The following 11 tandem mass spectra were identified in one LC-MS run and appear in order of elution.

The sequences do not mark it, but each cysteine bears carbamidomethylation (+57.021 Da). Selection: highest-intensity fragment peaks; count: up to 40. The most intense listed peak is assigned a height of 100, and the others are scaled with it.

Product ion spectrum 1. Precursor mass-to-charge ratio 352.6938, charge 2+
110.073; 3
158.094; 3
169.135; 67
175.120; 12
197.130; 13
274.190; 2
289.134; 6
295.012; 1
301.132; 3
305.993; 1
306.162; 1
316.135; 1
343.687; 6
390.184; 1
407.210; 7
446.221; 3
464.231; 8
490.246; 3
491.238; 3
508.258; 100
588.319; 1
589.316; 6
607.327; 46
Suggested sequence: PVTTMR
Posterior probability: 0.99
Protein's organism: Homo sapiens
Measured neutral mass: 703.373 Da
Order taken from the database: none
Assignments: y1 at 175.12, y2 at 306.16, y3 at 407.21, y4 at 508.26, y5 at 607.33, b2 at 197.13, y1-NH3 at 158.09, y2-NH3 at 289.13, y3-NH3 at 390.18, y4-H2O at 490.25, y5-H2O at 589.32, a2 at 169.14, prec-H2O(2+) at 343.69

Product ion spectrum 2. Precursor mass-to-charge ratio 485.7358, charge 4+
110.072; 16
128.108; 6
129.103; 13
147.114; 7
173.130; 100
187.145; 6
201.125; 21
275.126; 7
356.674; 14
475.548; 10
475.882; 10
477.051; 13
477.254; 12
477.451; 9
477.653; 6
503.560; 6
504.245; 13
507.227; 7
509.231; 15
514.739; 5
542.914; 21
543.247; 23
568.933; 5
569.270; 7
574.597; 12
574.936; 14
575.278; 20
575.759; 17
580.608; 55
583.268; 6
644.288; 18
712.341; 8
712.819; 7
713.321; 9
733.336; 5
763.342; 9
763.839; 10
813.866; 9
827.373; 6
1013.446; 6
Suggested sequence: TVLTTHHHWDHAGGNEK
Posterior probability: 0.99
Protein's organism: Homo sapiens
Measured neutral mass: 1938.914 Da
Order taken from the database: T1-V2, G13-E16
Assignments: y1 at 147.11, y5 at 504.25, y6 at 575.28, y7 at 712.34, y7(2+) at 356.67, y8 at 827.37, y9 at 1013.45, y9(2+) at 507.23, y10(2+) at 575.76, y11(2+) at 644.29, y12(2+) at 712.82, y12(3+) at 475.55, y13(2+) at 763.34, y13(3+) at 509.23, y14(2+) at 813.87, y14(3+) at 542.91, y15(3+) at 580.61, b2 at 201.13, y1-H2O at 129.10, a2 at 173.13, internal HH at 275.13, imm H at 110.07, y12(3+)+i at 475.88, y14(3+)+i at 543.25, y12(2+)+i at 713.32, y13(2+)+i at 763.84

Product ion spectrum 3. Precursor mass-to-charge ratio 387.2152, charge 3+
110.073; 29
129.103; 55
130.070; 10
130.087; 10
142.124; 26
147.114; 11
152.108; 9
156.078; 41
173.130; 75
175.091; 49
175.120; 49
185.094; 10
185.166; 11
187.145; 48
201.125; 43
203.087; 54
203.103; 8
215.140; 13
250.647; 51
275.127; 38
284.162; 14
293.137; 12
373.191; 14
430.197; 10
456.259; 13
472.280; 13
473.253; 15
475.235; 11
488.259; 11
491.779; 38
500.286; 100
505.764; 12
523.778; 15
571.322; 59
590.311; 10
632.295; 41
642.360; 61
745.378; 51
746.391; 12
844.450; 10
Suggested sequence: LTTVLTTHHH
Posterior probability: 0.99
Protein's organism: Homo sapiens
Measured neutral mass: 1158.624 Da
Order taken from the database: none
Assignments: y1 at 156.08, y2 at 293.14, y3 at 430.20, y5 at 632.30, y6 at 745.38, y6(2+) at 373.19, y7 at 844.45, y8(2+) at 473.25, y9(2+) at 523.78, b2 at 215.14, y2-H2O at 275.13, a2 at 187.15, imm H at 110.07

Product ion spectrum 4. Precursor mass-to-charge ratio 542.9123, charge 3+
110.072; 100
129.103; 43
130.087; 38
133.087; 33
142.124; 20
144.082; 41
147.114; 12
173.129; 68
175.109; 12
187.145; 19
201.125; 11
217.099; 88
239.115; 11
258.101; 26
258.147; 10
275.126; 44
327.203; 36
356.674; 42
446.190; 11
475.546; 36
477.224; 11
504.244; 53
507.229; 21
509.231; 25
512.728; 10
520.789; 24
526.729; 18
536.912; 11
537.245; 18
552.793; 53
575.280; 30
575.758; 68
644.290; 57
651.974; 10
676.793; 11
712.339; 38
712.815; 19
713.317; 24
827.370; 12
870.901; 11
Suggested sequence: TTHHHWDHAGGNEK
Posterior probability: 0.99
Protein's organism: Homo sapiens
Measured neutral mass: 1625.715 Da
Order taken from the database: G10-E13
Assignments: y1 at 147.11, y5 at 504.24, y6 at 575.28, y7 at 712.34, y7(2+) at 356.67, y8 at 827.37, y9(2+) at 507.23, y10(2+) at 575.76, y11(2+) at 644.29, y12(2+) at 712.82, y12(3+) at 475.55, y13(3+) at 509.23, b4 at 477.22, b4(2+) at 239.12, b8(2+) at 526.73, y1-H2O at 129.10, y1-NH3 at 130.09, y2-H2O at 258.15, a2 at 175.11, prec-H2O(3+) at 536.91, internal HH at 275.13, imm H at 110.07, prec-H2O(3+)+i at 537.25, y12(2+)+i at 713.32

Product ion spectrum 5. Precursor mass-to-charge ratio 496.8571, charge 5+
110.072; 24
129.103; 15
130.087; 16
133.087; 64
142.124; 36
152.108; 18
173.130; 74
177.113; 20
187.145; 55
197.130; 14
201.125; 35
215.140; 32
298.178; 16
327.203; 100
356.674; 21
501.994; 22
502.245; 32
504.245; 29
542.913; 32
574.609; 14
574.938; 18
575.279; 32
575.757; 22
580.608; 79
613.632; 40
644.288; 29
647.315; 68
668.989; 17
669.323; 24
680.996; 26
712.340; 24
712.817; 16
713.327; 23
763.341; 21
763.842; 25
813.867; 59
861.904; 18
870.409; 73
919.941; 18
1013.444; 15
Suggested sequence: (+42.01)-GVKLTTVLTTHHHWDHAGGNEK
Posterior probability: 0.90
Competing matches: GVK(+42.01)LTTVLTTHHHWDHAGGNEK (prob. 0.05)
Localization is not certain.
Protein's organism: Homo sapiens
Measured neutral mass: 2479.249 Da
Order taken from the database: G1-K3, W14-D15, G18-K22
Assignments, taking the likeliest candidate: y5 at 504.25, y6 at 575.28, y7 at 712.34, y7(2+) at 356.67, y9 at 1013.44, y10(2+) at 575.76, y11(2+) at 644.29, y12(2+) at 712.82, y13(2+) at 763.34, y14(2+) at 813.87, y14(3+) at 542.91, y15(2+) at 870.41, y15(3+) at 580.61, y16(2+) at 919.94, y16(3+) at 613.63, y17(3+) at 647.32, y18(3+) at 681.00, b3 at 327.20, y1-H2O at 129.10, y1-NH3 at 130.09, internal TV-CO at 173.13, internal LT-CO at 187.15, internal LT-H2O at 197.13, internal TV at 201.13, internal LT at 215.14, imm H at 110.07, y13(2+)+i at 763.84

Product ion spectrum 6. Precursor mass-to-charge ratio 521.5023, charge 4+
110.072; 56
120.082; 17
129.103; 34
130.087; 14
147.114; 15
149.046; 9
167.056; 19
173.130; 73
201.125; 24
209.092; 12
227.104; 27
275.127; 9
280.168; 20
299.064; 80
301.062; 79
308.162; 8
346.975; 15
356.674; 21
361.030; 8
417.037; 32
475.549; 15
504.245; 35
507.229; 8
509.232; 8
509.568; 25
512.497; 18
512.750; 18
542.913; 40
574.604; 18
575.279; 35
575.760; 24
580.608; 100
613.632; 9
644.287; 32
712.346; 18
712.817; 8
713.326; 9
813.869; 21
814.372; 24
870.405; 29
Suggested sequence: (+42.01)-TTVLTTHHHWDHAGGNEK
Posterior probability: 0.99
Protein's organism: Homo sapiens
Measured neutral mass: 2081.980 Da
Order taken from the database: T1-T2, W10-D11, G14-E17
Assignments: y1 at 147.11, y5 at 504.25, y6 at 575.28, y7 at 712.35, y7(2+) at 356.67, y9(2+) at 507.23, y10(2+) at 575.76, y11(2+) at 644.29, y12(2+) at 712.82, y12(3+) at 475.55, y13(3+) at 509.23, y14(2+) at 813.87, y14(3+) at 542.91, y15(2+) at 870.41, y15(3+) at 580.61, y16(3+) at 613.63, y1-H2O at 129.10, y1-NH3 at 130.09, b2-H2O at 227.10, internal TV-CO at 173.13, internal TV at 201.13, internal HH at 275.13, imm H at 110.07, y14(2+)+i at 814.37

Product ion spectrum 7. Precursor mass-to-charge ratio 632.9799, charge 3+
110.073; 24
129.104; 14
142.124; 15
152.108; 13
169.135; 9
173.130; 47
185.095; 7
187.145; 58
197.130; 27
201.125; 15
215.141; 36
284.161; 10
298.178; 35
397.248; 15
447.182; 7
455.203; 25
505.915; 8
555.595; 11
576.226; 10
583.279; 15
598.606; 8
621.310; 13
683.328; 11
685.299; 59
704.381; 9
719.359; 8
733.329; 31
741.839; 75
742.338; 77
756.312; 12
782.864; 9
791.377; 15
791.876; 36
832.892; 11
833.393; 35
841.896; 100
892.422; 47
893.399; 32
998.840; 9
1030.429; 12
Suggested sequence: LTTVLTTHHHWDHAGGN
Posterior probability: 0.99
Protein's organism: Homo sapiens
Measured neutral mass: 1895.918 Da
Order taken from the database: T6-H8, W11-D12, H13-N17
Assignments: y5 at 455.20, y7 at 756.31, y9 at 1030.43, y12(2+) at 685.30, y13(2+) at 741.84, y14(2+) at 791.38, y15(2+) at 841.90, y16(2+) at 892.42, b2 at 215.14, y13-NH3(2+) at 733.33, y14-NH3(2+) at 782.86, y15-H2O(2+) at 832.89, y15-NH3(2+) at 833.39, b2-H2O at 197.13, b3-H2O at 298.18, b4-H2O at 397.25, a2 at 187.15, internal TV-CO at 173.13, internal TV at 201.13, imm H at 110.07, y13(2+)+i at 742.34

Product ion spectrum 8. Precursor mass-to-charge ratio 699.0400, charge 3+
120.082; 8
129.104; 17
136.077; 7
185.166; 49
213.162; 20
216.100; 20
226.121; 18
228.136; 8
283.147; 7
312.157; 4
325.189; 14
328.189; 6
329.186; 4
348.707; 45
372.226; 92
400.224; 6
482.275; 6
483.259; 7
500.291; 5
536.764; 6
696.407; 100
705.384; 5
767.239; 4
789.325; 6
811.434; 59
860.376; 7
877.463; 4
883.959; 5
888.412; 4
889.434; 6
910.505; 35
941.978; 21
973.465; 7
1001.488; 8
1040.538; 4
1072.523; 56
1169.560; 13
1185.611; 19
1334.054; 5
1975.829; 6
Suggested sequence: VIDDETKEAAIVDPVQPQK
Posterior probability: 0.99
Protein's organism: Homo sapiens
Measured neutral mass: 2094.098 Da
Order taken from the database: V1-I2, D4-A9, P14-V15, P17-K19
Assignments: y3 at 372.23, y4 at 500.29, y6 at 696.41, y6(2+) at 348.71, y7 at 811.43, y8 at 910.51, y17(2+) at 941.98, b2 at 213.16, b3 at 328.19, b9 at 1001.49, b10 at 1072.52, b10(2+) at 536.76, b11 at 1185.61, y1-H2O at 129.10, y4-H2O at 482.28, y4-NH3 at 483.26, a2 at 185.17, internal QP at 226.12, internal VQ at 228.14, internal VDP at 312.16, internal PVQ at 325.19, internal KEA at 329.19, internal KEAA at 400.22

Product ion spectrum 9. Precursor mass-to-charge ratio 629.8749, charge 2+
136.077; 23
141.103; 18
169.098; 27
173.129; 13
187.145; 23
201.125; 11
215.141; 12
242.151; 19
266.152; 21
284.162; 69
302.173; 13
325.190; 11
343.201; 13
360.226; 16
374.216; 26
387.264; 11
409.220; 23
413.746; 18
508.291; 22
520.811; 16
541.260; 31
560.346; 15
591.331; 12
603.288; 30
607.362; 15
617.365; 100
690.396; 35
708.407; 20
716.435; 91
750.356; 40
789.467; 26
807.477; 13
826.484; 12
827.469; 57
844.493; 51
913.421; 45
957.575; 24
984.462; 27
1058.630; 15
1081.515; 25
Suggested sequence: LSTLQVGSLNVK
Posterior probability: 0.99
Protein's organism: Homo sapiens
Measured neutral mass: 1257.735 Da
Order taken from the database: L1-S2, S8-L9, N10-K12
Assignments: y3 at 360.23, y5 at 560.35, y6 at 617.37, y7 at 716.44, y8 at 844.49, y9 at 957.58, y10 at 1058.63, b2 at 201.13, b3 at 302.17, y3-NH3 at 343.20, y8-H2O at 826.48, y8-NH3 at 827.47, y8-H2O(2+) at 413.75, y10-H2O(2+) at 520.81, b3-H2O at 284.16, a2 at 173.13, internal TL-CO at 187.15, internal TL at 215.14, internal LQ at 242.15

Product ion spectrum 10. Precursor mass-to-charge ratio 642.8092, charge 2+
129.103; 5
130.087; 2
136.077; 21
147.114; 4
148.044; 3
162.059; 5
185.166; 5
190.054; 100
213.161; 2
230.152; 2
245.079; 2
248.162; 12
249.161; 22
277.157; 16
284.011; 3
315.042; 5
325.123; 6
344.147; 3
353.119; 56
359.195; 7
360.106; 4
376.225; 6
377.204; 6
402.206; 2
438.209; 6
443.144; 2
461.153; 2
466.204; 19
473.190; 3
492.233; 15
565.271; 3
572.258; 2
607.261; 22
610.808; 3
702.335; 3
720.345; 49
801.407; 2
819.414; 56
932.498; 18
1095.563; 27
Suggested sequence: (+42.01)-M(+15.99)YLVIDDETK
Posterior probability: 0.99
Protein's organism: Homo sapiens
Measured neutral mass: 1283.604 Da
Order taken from the database: none
Assignments: y1 at 147.11, y2 at 248.16, y3 at 377.20, y4 at 492.23, y5 at 607.26, y6 at 720.35, y7 at 819.41, y8 at 932.50, y9 at 1095.56, b1 at 190.05, b2 at 353.12, b3 at 466.20, b4 at 565.27, y1-H2O at 129.10, y1-NH3 at 130.09, y2-H2O at 230.15, y3-H2O at 359.20, y6-H2O at 702.34, y7-H2O at 801.41, b3-CH4SO at 402.21, a1 at 162.06, a2 at 325.12, a3 at 438.21, prec-CH4SO(2+) at 610.81, internal LV-CO at 185.17, internal LV at 213.16, internal DE at 245.08, internal YL-CO at 249.16, internal YL at 277.16, internal IDD at 344.15, internal DDE at 360.11, internal YLV at 376.23, internal DDET at 461.15, internal IDDE at 473.19, imm Y at 136.08

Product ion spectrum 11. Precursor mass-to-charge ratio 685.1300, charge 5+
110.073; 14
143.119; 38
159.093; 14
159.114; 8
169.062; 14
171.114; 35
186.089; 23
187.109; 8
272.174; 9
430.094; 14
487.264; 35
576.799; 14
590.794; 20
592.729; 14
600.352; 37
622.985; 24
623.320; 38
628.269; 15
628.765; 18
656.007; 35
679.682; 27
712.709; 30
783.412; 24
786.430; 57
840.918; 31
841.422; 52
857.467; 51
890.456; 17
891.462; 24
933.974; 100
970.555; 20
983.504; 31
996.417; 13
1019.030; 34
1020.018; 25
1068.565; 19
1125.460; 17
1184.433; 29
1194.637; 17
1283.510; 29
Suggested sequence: (+42.01)-NEFHDVNCEVVAVSVDSHFSHLAWINTPR
Posterior probability: 0.99
Protein's organism: Homo sapiens
Measured neutral mass: 3420.614 Da
Order taken from the database: N1-V10, S17-F19, S20-H21, N26-T27, P28-R29
Assignments: y2 at 272.17, y4 at 487.26, y5 at 600.35, y6 at 786.43, y7 at 857.47, y8 at 970.56, y10 at 1194.64, y13(2+) at 783.41, y14(2+) at 840.92, y15(2+) at 890.46, y16(2+) at 933.97, y16(3+) at 622.99, y17(2+) at 983.50, y17(3+) at 656.01, y18(2+) at 1019.03, y18(3+) at 679.68, y19(2+) at 1068.57, y19(3+) at 712.71, internal VA-CO at 143.12, internal VS-CO at 159.11, internal VA at 171.11, internal VS at 187.11, imm H at 110.07, imm W at 159.09, y16(3+)+i at 623.32, y14(2+)+i at 841.42

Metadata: organism=Homo sapiens. Peptide fragmentation: HCD.